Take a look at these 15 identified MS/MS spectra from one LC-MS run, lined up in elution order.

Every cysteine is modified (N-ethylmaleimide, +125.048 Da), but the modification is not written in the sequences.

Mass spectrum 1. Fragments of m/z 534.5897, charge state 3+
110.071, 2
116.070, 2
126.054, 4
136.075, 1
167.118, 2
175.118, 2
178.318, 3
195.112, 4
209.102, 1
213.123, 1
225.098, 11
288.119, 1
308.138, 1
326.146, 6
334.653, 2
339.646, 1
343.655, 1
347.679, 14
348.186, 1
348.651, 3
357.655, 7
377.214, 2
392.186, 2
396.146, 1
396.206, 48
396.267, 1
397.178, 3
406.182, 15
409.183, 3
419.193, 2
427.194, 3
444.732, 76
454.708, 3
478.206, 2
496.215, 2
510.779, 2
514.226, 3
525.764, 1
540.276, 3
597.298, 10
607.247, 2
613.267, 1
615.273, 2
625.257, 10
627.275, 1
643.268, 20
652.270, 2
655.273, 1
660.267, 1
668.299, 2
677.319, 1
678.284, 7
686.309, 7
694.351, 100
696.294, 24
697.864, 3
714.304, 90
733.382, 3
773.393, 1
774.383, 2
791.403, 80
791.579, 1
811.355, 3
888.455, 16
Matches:
#1 SHTTSEAPPPGYTTR | 0.99
Modifications: none; Molecular formula: C68H104N20O25; Calculated monoisotopic mass: 1600.7481 Da; Error: -0.5 ppm; Residues whose order the peaks leave open: S1-H2
Fragment ions:
| m/z | ion |
|---|---|
| 175.118 | y1 |
| 377.214 | y3 |
| 540.276 | y4 |
| 597.298 | y5 |
| 694.351 | y6 |
| 347.679 | y6^2+ |
| 791.403 | y7 |
| 396.206 | y7^2+ |
| 888.455 | y8 |
| 444.732 | y8^2+ |
| 225.098 | b2 |
| 326.146 | b3 |
| 427.194 | b4 |
| 514.226 | b5 |
| 643.268 | b6 |
| 714.304 | b7 |
| 357.655 | b7^2+ |
| 811.355 | b8 |
| 406.182 | b8^2+ |
| 454.708 | b9^2+ |
| 677.319 | y6-NH3 |
| 773.393 | y7-H2O |
| 774.383 | y7-NH3 |
| 308.138 | b3-H2O |
| 409.183 | b4-H2O |
| 496.215 | b5-H2O |
| 625.257 | b6-H2O |
| 696.294 | b7-H2O |
| 348.651 | b7-H2O^2+ |
| 397.178 | b8-H2O^2+ |
| 615.273 | a6 |
| 686.309 | a7 |
| 167.118 | internal-PP-CO |
| 195.112 | internal-PP |
| 288.119 | internal-SEA |
| 419.193 | internal-PGYT |
| 110.071 | imm H |
| 136.075 | imm Y |

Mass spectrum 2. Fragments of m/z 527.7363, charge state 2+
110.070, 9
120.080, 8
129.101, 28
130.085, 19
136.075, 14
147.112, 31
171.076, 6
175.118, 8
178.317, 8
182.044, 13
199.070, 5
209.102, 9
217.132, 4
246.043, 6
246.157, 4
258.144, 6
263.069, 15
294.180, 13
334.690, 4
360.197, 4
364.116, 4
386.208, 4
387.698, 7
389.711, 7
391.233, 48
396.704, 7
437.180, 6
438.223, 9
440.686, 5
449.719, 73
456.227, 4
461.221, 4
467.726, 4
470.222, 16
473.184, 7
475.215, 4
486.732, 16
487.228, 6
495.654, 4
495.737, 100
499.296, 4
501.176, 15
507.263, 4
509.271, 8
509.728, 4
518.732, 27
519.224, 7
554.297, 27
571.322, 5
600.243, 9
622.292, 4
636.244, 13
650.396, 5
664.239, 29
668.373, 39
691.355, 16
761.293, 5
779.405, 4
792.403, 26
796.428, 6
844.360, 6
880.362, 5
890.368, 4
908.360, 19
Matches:
#1 DM(ox)THYPFK | 0.99
Modifications: oxidation on M2; Molecular formula: C48H67N11O14S; Calculated monoisotopic mass: 1053.4590 Da; Error: -0.9 ppm; Residues whose order the peaks leave open: none
Fragment ions:
| m/z | ion |
|---|---|
| 147.112 | y1 |
| 294.180 | y2 |
| 391.233 | y3 |
| 554.297 | y4 |
| 691.355 | y5 |
| 792.403 | y6 |
| 396.704 | y6^2+ |
| 470.222 | y7^2+ |
| 263.069 | b2 |
| 364.116 | b3 |
| 501.176 | b4 |
| 664.239 | b5 |
| 761.293 | b6 |
| 908.360 | b7 |
| 129.101 | y1-H2O |
| 130.085 | y1-NH3 |
| 387.698 | y6-H2O^2+ |
| 438.223 | y7-CH4SO^2+ |
| 461.221 | y7-H2O^2+ |
| 199.070 | b2-CH4SO |
| 437.180 | b4-CH4SO |
| 600.243 | b5-CH4SO |
| 844.360 | b7-CH4SO |
| 473.184 | a4 |
| 636.244 | a5 |
| 880.362 | a7 |
| 495.737 | parent-CH4SO^2+ |
| 518.732 | parent-H2O^2+ |
| 519.224 | parent-NH3^2+ |
| 110.070 | imm H |
| 120.080 | imm F |
| 136.075 | imm Y |

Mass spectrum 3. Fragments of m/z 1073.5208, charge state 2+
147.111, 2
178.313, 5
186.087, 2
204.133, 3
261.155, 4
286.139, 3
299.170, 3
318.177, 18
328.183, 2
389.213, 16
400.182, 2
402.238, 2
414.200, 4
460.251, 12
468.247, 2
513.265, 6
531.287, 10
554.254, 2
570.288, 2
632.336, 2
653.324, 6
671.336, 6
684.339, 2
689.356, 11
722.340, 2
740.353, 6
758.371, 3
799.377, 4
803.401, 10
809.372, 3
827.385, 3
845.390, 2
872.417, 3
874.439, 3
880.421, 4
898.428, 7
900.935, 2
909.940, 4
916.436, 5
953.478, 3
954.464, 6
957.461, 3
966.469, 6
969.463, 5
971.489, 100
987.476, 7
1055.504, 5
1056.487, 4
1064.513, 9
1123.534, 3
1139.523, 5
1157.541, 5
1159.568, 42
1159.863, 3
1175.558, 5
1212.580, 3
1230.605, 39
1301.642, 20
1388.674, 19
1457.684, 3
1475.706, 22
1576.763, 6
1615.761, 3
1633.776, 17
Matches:
#1 VDLGQGTSSAASTPANGTAAAGGGK | 0.99
Modifications: none; Molecular formula: C86H144N28O36; Calculated monoisotopic mass: 2145.0298 Da; Error: -1.3 ppm; Residues whose order the peaks leave open: V1-D2, G4-Q5, S12-T13
Fragment ions:
| m/z | ion |
|---|---|
| 147.111 | y1 |
| 204.133 | y2 |
| 261.155 | y3 |
| 318.177 | y4 |
| 389.213 | y5 |
| 460.251 | y6 |
| 531.287 | y7 |
| 632.336 | y8 |
| 689.356 | y9 |
| 803.401 | y10 |
| 874.439 | y11 |
| 971.489 | y12 |
| 1159.568 | y14 |
| 1230.605 | y15 |
| 1301.642 | y16 |
| 1388.674 | y17 |
| 1475.706 | y18 |
| 1576.763 | y19 |
| 1633.776 | y20 |
| 909.940 | y22^2+ |
| 966.469 | y23^2+ |
| 328.183 | b3 |
| 513.265 | b5 |
| 570.288 | b6 |
| 671.336 | b7 |
| 758.371 | b8 |
| 916.436 | b10 |
| 987.476 | b11 |
| 1175.558 | b13 |
| 1457.684 | b16 |
| 1615.761 | b18 |
| 953.478 | y12-H2O |
| 954.464 | y12-NH3 |
| 1055.504 | y13-NH3 |
| 872.417 | y21-H2O^2+ |
| 957.461 | y23-H2O^2+ |
| 653.324 | b7-H2O |
| 740.353 | b8-H2O |
| 827.385 | b9-H2O |
| 898.428 | b10-H2O |
| 969.463 | b11-H2O |
| 1056.487 | b12-H2O |
| 1157.541 | b13-H2O |
| 1064.513 | parent-H2O^2+ |
| 186.087 | internal-GQ |
| 286.139 | internal-DLG |
| 299.170 | internal-LGQ |
| 414.200 | internal-DLGQ |

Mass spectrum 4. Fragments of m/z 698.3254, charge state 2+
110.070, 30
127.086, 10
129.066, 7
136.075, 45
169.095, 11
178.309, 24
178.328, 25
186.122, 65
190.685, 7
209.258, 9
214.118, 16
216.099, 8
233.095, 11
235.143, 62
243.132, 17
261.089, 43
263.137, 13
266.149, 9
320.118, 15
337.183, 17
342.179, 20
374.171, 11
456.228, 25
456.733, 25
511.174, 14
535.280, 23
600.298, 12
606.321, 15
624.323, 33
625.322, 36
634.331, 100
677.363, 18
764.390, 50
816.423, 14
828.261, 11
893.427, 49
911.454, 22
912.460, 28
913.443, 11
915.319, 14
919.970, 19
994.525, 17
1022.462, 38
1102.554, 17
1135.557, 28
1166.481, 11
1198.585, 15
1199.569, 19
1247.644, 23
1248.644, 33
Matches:
#1 MELEESAAASTTR | 0.99
Modifications: none; Molecular formula: C55H94N16O24S; Calculated monoisotopic mass: 1394.6348 Da; Error: +1.1 ppm; Protein's organism: Rhodotorula toruloides; Residues whose order the peaks leave open: M1-E2, A9-R13
Fragment ions:
| m/z | ion |
|---|---|
| 535.280 | y5 |
| 606.321 | y6 |
| 677.363 | y7 |
| 764.390 | y8 |
| 893.427 | y9 |
| 1022.462 | y10 |
| 1135.557 | y11 |
| 261.089 | b2 |
| 374.171 | b3 |
| 233.095 | a2 |
| 214.118 | internal-AAA |

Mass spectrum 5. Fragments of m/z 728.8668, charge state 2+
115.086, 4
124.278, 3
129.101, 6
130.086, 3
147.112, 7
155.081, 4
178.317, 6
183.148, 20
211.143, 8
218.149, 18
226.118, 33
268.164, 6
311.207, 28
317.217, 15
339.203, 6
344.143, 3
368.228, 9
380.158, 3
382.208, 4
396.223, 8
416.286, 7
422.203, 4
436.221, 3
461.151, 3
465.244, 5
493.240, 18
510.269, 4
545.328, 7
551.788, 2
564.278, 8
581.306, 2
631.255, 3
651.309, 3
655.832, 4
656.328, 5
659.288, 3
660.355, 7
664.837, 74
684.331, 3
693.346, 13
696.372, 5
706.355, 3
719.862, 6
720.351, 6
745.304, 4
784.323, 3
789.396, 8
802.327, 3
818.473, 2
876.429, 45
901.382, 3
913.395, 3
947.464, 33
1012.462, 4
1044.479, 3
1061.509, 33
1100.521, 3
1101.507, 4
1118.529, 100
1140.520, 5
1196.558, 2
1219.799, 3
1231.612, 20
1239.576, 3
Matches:
#1 AGPLGNASEDEVVAK | 0.99
Modifications: none; Molecular formula: C61H101N17O24; Calculated monoisotopic mass: 1455.7205 Da; Error: -1.0 ppm; Residues whose order the peaks leave open: none
Fragment ions:
| m/z | ion |
|---|---|
| 147.112 | y1 |
| 218.149 | y2 |
| 317.217 | y3 |
| 416.286 | y4 |
| 545.328 | y5 |
| 660.355 | y6 |
| 789.396 | y7 |
| 876.429 | y8 |
| 947.464 | y9 |
| 1061.509 | y10 |
| 1118.529 | y11 |
| 1231.612 | y12 |
| 664.837 | y13^2+ |
| 693.346 | y14^2+ |
| 226.118 | b3 |
| 339.203 | b4 |
| 396.223 | b5 |
| 510.269 | b6 |
| 581.306 | b7 |
| 1140.520 | b12 |
| 1239.576 | b13 |
| 129.101 | y1-H2O |
| 130.086 | y1-NH3 |
| 1044.479 | y10-NH3 |
| 1100.521 | y11-H2O |
| 1101.507 | y11-NH3 |
| 655.832 | y13-H2O^2+ |
| 656.328 | y13-NH3^2+ |
| 493.240 | b6-NH3 |
| 564.278 | b7-NH3 |
| 651.309 | b8-NH3 |
| 311.207 | a4 |
| 368.228 | a5 |
| 719.862 | parent-H2O^2+ |
| 720.351 | parent-NH3^2+ |
| 155.081 | internal-GP |
| 183.148 | internal-PL-CO |
| 211.143 | internal-PL |
| 268.164 | internal-GPL |
| 344.143 | internal-DEV |
| 382.208 | internal-PLGN |
| 461.151 | internal-SEDE |

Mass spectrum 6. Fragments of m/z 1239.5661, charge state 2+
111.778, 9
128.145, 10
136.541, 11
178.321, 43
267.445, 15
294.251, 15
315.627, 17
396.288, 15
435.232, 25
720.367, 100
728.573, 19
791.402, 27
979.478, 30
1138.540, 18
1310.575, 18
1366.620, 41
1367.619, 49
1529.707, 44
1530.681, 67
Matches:
#1 IESSSATSSVYGGDSASTAPSTPYR | 0.90
Modifications: none; Molecular formula: C103H160N28O43; Calculated monoisotopic mass: 2477.1194 Da; Error: -0.7 ppm; Residues whose order the peaks leave open: I1-V10, G12-A16, S17-T18, P20-T22, P23-R25
Fragment ions:
| m/z | ion |
|---|---|
| 435.232 | y3 |
| 720.367 | y6 |
| 791.402 | y7 |
| 979.478 | y9 |
| 1366.620 | y14 |
| 1529.707 | y15 |
| 1367.619 | y14 M+1 |

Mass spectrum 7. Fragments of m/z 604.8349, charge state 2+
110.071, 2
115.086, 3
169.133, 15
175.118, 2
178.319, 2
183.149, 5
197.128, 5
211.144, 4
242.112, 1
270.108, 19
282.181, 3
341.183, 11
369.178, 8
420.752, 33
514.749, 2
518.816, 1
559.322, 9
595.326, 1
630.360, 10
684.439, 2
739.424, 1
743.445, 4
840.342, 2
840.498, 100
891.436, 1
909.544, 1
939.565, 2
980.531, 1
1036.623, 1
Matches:
#1 GDPVPIAPTVSR | 0.99
Modifications: none; Molecular formula: C53H89N15O17; Calculated monoisotopic mass: 1207.6561 Da; Error: -0.7 ppm; Protein's organism: Rhodotorula toruloides; Residues whose order the peaks leave open: G1-D2, P8-S11
Fragment ions:
| m/z | ion |
|---|---|
| 175.118 | y1 |
| 559.322 | y5 |
| 630.360 | y6 |
| 743.445 | y7 |
| 840.498 | y8 |
| 420.752 | y8^2+ |
| 939.565 | y9 |
| 1036.623 | y10 |
| 518.816 | y10^2+ |
| 270.108 | b3 |
| 369.178 | b4 |
| 242.112 | a3 |
| 341.183 | a4 |
| 169.133 | internal-PV-CO |
| 183.149 | internal-PI-CO |
| 197.128 | internal-PV |
| 211.144 | internal-PI |
| 282.181 | internal-PIA |

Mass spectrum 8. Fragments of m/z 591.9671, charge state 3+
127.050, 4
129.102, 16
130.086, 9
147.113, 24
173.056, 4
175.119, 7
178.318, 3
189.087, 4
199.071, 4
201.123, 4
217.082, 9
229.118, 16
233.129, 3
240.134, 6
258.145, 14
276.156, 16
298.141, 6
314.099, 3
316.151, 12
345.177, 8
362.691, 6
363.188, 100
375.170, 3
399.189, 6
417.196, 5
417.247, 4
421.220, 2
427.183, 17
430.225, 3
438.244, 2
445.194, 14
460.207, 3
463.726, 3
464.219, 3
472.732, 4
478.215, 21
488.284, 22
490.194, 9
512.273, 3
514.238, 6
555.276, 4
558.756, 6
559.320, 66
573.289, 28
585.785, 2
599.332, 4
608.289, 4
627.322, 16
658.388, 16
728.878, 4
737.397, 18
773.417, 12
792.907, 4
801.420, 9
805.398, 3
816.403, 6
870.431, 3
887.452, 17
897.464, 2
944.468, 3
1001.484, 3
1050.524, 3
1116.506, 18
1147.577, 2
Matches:
#1 GDQGRIPYNDVAALER | 0.99
Modifications: none; Molecular formula: C75H120N24O26; Calculated monoisotopic mass: 1772.8806 Da; Error: -0.6 ppm; Protein's organism: Rhodotorula toruloides; Residues whose order the peaks leave open: G1-D2, G4-R5, Y8-N9, L14-E15
Fragment ions:
| m/z | ion |
|---|---|
| 175.119 | y1 |
| 417.247 | y3 |
| 488.284 | y4 |
| 559.320 | y5 |
| 658.388 | y6 |
| 773.417 | y7 |
| 1050.524 | y9 |
| 1147.577 | y10 |
| 737.397 | y13^2+ |
| 801.420 | y14^2+ |
| 173.056 | b2 |
| 514.238 | b5 |
| 627.322 | b6 |
| 362.691 | b7^2+ |
| 1001.484 | b9 |
| 1116.506 | b10 |
| 558.756 | b10^2+ |
| 608.289 | b11^2+ |
| 870.431 | y8-NH3 |
| 728.878 | y13-NH3^2+ |
| 792.907 | y14-NH3^2+ |
| 887.452 | parent^2+ |
| 490.194 | internal-PYND |

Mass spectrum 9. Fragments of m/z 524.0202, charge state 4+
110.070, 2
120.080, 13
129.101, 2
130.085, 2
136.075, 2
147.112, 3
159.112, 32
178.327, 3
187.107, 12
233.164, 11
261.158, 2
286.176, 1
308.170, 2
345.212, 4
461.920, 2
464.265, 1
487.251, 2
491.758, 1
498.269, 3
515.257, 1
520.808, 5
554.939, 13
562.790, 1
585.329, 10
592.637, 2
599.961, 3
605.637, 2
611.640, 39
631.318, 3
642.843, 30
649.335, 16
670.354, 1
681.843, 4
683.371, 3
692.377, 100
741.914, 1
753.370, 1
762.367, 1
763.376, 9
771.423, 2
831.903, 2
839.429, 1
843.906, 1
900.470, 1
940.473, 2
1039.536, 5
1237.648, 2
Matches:
#1 FLGLHYTHETRPFPSYK | 0.99
Modifications: none; Molecular formula: C100H141N25O25; Calculated monoisotopic mass: 2092.0530 Da; Error: -0.6 ppm; Residues whose order the peaks leave open: T10-Y16
Fragment ions:
| m/z | ion |
|---|---|
| 147.112 | y1 |
| 498.269 | y8^2+ |
| 562.790 | y9^2+ |
| 631.318 | y10^2+ |
| 681.843 | y11^2+ |
| 763.376 | y12^2+ |
| 831.903 | y13^2+ |
| 554.939 | y13^3+ |
| 592.637 | y14^3+ |
| 611.640 | y15^3+ |
| 649.335 | y16^3+ |
| 487.251 | y16^4+ |
| 261.158 | b2 |
| 129.101 | y1-H2O |
| 130.085 | y1-NH3 |
| 233.164 | a2 |
| 308.170 | internal-GLH |
| 515.257 | internal-LHYT |
| 110.070 | imm H |
| 120.080 | imm F |
| 136.075 | imm Y |

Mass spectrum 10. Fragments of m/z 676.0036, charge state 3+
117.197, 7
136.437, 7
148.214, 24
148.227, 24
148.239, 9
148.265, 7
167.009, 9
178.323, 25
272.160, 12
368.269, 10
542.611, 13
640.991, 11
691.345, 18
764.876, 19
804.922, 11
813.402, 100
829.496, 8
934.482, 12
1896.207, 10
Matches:
#1 SALEPFYVTSSTSRPGGNR | 0.90
Modifications: none; Molecular formula: C87H136N26O30; Calculated monoisotopic mass: 2024.9916 Da; Error: -1.3 ppm; Residues whose order the peaks leave open: S1-L3, Y7-R19
Fragment ions:
| m/z | ion |
|---|---|
| 691.345 | y13^2+ |
| 764.876 | y14^2+ |
| 813.402 | y15^2+ |
| 272.160 | b3 |

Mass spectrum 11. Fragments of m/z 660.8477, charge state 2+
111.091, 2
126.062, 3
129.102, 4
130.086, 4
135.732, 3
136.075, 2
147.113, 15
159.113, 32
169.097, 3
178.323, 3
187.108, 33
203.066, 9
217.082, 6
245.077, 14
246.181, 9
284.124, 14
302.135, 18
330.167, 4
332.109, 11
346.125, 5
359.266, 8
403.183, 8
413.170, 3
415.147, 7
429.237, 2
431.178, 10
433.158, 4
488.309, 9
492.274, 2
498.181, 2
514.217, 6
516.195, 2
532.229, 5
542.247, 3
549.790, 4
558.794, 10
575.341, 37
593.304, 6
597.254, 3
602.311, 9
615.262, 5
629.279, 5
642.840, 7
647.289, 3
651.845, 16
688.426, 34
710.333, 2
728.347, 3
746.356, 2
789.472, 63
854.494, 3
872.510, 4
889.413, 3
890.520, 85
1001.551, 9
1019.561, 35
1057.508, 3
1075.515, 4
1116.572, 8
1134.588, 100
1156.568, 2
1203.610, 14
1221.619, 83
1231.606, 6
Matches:
#1 VSDETTLSELVK | 0.99
Modifications: none; Molecular formula: C56H97N13O23; Calculated monoisotopic mass: 1319.6820 Da; Error: -0.9 ppm; Protein's organism: Rhodotorula toruloides; Residues whose order the peaks leave open: none
Fragment ions:
| m/z | ion |
|---|---|
| 147.113 | y1 |
| 246.181 | y2 |
| 359.266 | y3 |
| 488.309 | y4 |
| 575.341 | y5 |
| 688.426 | y6 |
| 789.472 | y7 |
| 890.520 | y8 |
| 1019.561 | y9 |
| 1134.588 | y10 |
| 1221.619 | y11 |
| 187.108 | b2 |
| 302.135 | b3 |
| 431.178 | b4 |
| 532.229 | b5 |
| 746.356 | b7 |
| 1075.515 | b10 |
| 129.102 | y1-H2O |
| 130.086 | y1-NH3 |
| 872.510 | y8-H2O |
| 1001.551 | y9-H2O |
| 1116.572 | y10-H2O |
| 558.794 | y10-H2O^2+ |
| 1203.610 | y11-H2O |
| 602.311 | y11-H2O^2+ |
| 169.097 | b2-H2O |
| 284.124 | b3-H2O |
| 413.170 | b4-H2O |
| 514.217 | b5-H2O |
| 615.262 | b6-H2O |
| 728.347 | b7-H2O |
| 1057.508 | b10-H2O |
| 1156.568 | b11-H2O |
| 159.113 | a2 |
| 403.183 | a4 |
| 651.845 | parent-H2O^2+ |
| 203.066 | internal-SD |
| 217.082 | internal-SE |
| 245.077 | internal-DE |
| 330.167 | internal-LSE |
| 332.109 | internal-SDE |
| 346.125 | internal-DET |
| 429.237 | internal-SELV |
| 433.158 | internal-SDET |

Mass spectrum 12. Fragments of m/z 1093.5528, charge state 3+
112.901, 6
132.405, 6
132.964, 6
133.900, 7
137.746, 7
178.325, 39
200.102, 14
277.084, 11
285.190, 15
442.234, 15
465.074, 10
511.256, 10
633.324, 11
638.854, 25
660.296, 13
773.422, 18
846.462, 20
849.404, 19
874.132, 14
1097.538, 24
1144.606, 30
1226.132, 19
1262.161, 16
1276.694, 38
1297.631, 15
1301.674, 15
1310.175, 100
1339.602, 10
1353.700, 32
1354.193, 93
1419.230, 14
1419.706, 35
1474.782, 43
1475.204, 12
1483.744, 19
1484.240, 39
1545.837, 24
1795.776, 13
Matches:
#1 AGAIEMSPAYSSGQNGLVAPTPPHVVNGTGSALK | 0.90
Modifications: none; Molecular formula: C142H228N40O47S; Calculated monoisotopic mass: 3277.6401 Da; Error: -1.1 ppm; Residues whose order the peaks leave open: A1-A3, P8-A9, S11-V18, P20-T21, P22-V25, V26-K34
Fragment ions:
| m/z | ion |
|---|---|
| 846.462 | y9 |
| 1276.694 | y13 |
| 638.854 | y13^2+ |
| 1474.782 | y15 |
| 1545.837 | y16 |
| 773.422 | y16^2+ |
| 1144.606 | y24^2+ |
| 1226.132 | y25^2+ |
| 1310.175 | y27^2+ |
| 1353.700 | y28^2+ |
| 1419.230 | y29^2+ |
| 1483.744 | y30^2+ |
| 200.102 | b3 |
| 442.234 | b5 |
| 660.296 | b7 |
| 1301.674 | y27-NH3^2+ |
| 1475.204 | y30-NH3^2+ |
| 1354.193 | y28^2+ M+1 |
| 1484.240 | y30^2+ M+1 |

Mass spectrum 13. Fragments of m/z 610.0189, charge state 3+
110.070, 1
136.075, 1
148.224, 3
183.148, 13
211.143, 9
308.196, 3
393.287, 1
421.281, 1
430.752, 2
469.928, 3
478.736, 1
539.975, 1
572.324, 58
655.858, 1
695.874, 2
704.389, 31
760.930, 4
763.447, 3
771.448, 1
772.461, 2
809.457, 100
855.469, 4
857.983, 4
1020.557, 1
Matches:
#1 LPPLPAIRDPALAEQAR | 0.90
Modifications: none; Molecular formula: C82H138N24O23; Calculated monoisotopic mass: 1827.0367 Da; Error: -1.0 ppm; Residues whose order the peaks leave open: A6-D9, P10-R17
Fragment ions:
| m/z | ion |
|---|---|
| 855.469 | y8 |
| 655.858 | y12^2+ |
| 704.389 | y13^2+ |
| 760.930 | y14^2+ |
| 809.457 | y15^2+ |
| 539.975 | y15^3+ |
| 857.983 | y16^2+ |
| 572.324 | y16^3+ |
| 211.143 | b2 |
| 308.196 | b3 |
| 421.281 | b4 |
| 695.874 | y13-NH3^2+ |
| 183.148 | a2 |
| 393.287 | a4 |

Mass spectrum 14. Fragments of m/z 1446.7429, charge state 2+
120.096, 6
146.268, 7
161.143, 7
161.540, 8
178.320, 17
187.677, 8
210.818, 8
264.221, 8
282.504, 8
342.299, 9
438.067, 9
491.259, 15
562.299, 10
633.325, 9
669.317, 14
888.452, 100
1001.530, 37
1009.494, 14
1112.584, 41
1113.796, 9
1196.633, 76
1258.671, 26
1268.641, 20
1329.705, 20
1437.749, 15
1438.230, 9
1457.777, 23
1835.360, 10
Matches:
#1 LGADGSPAPAATGGAGAIQAGSILPSAAAASSAR | 0.90
Modifications: none; Molecular formula: C121H202N38O44; Calculated monoisotopic mass: 2891.4737 Da; Error: -0.9 ppm; Protein's organism: Rhodotorula toruloides; Residues whose order the peaks leave open: L1-D4, G5-S6, P7-A8, P9-T12, G13-I18, G21-I23, P25-A27, A30-R34
Fragment ions:
| m/z | ion |
|---|---|
| 491.259 | y5 |
| 562.299 | y6 |
| 633.325 | y7 |
| 888.452 | y10 |
| 1001.530 | y11 |
| 1258.671 | y14 |
| 1329.705 | y15 |
| 1457.777 | y16 |
| 1112.584 | y26^2+ |
| 1196.633 | y28^2+ |
| 1268.641 | y30^2+ |
| 669.317 | b8 |
| 1009.494 | b12 |
| 1437.749 | parent-H2O^2+ |
| 1438.230 | parent-NH3^2+ |

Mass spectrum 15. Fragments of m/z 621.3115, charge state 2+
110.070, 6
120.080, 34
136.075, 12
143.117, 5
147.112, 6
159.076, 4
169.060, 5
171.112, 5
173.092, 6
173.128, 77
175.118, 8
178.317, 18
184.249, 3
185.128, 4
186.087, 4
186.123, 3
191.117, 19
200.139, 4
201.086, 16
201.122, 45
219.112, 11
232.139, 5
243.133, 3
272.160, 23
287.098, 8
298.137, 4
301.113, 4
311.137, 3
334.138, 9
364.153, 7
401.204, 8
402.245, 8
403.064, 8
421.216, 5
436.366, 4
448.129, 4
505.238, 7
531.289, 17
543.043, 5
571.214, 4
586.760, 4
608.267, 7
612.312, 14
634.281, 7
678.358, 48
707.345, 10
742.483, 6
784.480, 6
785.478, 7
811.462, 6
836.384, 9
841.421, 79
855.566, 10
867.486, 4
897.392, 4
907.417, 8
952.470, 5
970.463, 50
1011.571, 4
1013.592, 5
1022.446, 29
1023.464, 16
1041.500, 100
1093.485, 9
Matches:
#1 SLAEYFENIR | 0.99
Modifications: none; Molecular formula: C56H84N14O18; Calculated monoisotopic mass: 1240.6088 Da; Error: -0.3 ppm; Residues whose order the peaks leave open: S1-L2, N8-I9
Fragment ions:
| m/z | ion |
|---|---|
| 175.118 | y1 |
| 402.245 | y3 |
| 531.289 | y4 |
| 678.358 | y5 |
| 841.421 | y6 |
| 421.216 | y6^2+ |
| 970.463 | y7 |
| 1041.500 | y8 |
| 201.122 | b2 |
| 272.160 | b3 |
| 401.204 | b4 |
| 173.128 | a2 |
| 612.312 | parent-H2O^2+ |
| 173.092 | internal-AE-CO |
| 185.128 | internal-LA |
| 201.086 | internal-AE |
| 311.137 | internal-YF |
| 364.153 | internal-AEY |
| 120.080 | imm F |
| 136.075 | imm Y |

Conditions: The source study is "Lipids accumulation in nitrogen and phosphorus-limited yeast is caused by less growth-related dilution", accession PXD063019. Species in the dataset: Yarrowia lipolytica and Rhodotorula toruloides. For digestion, trypsin was used. The technique used to fragment the peptides was HCD.